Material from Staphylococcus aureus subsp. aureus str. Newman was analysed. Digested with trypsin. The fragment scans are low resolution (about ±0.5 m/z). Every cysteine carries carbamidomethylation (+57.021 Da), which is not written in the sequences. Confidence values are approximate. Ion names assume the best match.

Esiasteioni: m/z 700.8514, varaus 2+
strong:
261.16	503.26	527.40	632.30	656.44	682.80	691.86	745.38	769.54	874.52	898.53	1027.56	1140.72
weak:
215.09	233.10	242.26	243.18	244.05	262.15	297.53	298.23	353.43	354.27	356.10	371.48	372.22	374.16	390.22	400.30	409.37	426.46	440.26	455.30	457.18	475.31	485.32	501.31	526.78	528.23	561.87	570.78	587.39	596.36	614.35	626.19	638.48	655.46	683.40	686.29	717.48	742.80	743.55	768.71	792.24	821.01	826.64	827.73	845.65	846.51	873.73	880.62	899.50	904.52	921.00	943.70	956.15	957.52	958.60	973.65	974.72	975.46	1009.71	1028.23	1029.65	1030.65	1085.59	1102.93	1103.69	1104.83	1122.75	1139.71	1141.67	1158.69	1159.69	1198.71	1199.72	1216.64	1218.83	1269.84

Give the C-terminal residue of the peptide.
Arginine [R].

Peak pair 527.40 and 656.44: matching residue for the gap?
The observed gap, 129.04, agrees with the residue mass of glutamate (E), 129.04.

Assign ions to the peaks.
298.23: y2+ +LR(+10)
426.46: y3+ +Q
527.40: y4+ +T
656.44: y5+ +E
769.54: y6+ +I
898.53: y7+ +E
1027.56: y8+ +E
1140.72: y9+ +L
570.78: y9++
1269.84: y10+ +E
261.16: b2+ +ME
374.16: b3+ +L
503.26: b4+ +E
632.30: b5+ +E
745.38: b6+ +I
874.52: b7+ +E
975.46: b8+ +T
1103.69: b9+ +Q
1216.64: b10+ +L
409.37: y3-NH3+
638.48: y5-H2O+
880.62: y7-H2O+
1122.75: y9-H2O+
561.87: y9-H2O++
243.18: b2-H2O+
485.32: b4-H2O+
614.35: b5-H2O+
957.52: b8-H2O+
1085.59: b9-H2O+
1198.71: b10-H2O+
233.10: a2+
475.31: a4+
717.48: a6+
846.51: a7+
691.86: precursor-H2O++
528.23: y4+ 13C
899.50: y7+ 13C
1104.83: b9+ 13C
1141.67: y9+ 13C

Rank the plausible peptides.
MELEEIETQLR(+10)
Posterior probability: 99%

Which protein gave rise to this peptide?
D-alanine--D-alanyl carrier protein ligase (dltA, A6QFE3), residues 391 to 401.

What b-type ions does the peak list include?
b2, b3, b4, b5, b6, b7, b8, b9 and b10.